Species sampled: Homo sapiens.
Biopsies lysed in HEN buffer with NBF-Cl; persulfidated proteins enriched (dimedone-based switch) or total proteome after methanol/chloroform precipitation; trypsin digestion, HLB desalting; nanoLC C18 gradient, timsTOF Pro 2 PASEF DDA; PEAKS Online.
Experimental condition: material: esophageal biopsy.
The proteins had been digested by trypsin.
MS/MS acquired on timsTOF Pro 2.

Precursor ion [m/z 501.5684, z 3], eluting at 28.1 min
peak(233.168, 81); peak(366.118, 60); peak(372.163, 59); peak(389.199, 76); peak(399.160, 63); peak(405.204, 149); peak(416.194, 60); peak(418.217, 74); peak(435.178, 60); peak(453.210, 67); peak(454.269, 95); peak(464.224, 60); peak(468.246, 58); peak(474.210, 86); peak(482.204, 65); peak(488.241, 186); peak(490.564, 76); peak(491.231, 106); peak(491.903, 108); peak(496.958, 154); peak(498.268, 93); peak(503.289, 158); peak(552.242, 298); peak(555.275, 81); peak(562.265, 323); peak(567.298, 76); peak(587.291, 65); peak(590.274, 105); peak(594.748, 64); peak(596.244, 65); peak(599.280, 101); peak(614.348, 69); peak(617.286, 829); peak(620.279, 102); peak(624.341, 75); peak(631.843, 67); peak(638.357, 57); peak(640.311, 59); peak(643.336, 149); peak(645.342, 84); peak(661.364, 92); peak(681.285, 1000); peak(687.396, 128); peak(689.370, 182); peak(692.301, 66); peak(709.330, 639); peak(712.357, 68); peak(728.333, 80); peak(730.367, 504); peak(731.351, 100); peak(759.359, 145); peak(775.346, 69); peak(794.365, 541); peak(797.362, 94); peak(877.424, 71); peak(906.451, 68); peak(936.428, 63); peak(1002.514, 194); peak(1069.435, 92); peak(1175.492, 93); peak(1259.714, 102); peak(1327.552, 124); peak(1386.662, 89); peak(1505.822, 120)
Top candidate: M[Oxidation]KSQAFIEM[Oxidation]ETR
Assignment confidence: 99%
Close rivals: nothing close
Modifications: oxidation on M1 and oxidation on M9 | Formula: C62H103N17O22S2 | Precursor error: -4.7 ppm | Explained intensity: 50% | Bonds covered: 6 of 11 | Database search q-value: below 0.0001 | Protein match: Matrin-3 (MATR3, P43243) | Taxon: Homo sapiens | Measured neutral mass: 1501.683 Da
Interpreted peaks:
mz,ion
681.29,y5+
617.29,y5-CH4SO+
709.33,b6+
794.37,y6+
730.37,y6-CH4SO+
562.27,b5+
552.24,y4+
488.24,y4-CH4SO+
405.20,y3+
491.23,b4+
498.27,b5-CH4SO+
692.30,b6-NH3+